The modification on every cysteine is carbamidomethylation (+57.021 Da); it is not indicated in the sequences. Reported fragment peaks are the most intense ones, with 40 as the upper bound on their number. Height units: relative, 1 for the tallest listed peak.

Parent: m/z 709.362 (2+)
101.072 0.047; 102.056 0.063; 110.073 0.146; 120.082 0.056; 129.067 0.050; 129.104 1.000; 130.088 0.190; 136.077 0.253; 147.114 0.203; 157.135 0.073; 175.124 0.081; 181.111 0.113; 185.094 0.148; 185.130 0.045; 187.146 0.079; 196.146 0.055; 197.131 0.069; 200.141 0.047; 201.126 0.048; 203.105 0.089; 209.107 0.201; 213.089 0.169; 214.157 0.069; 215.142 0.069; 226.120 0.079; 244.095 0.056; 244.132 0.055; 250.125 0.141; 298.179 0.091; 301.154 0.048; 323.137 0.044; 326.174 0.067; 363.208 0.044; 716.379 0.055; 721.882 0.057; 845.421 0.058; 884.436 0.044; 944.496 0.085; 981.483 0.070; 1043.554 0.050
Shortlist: no peptide assigned
Neutral mass: 1416.709 Da

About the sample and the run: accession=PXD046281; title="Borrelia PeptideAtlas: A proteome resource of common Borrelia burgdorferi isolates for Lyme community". This one is from Borreliella burgdorferi.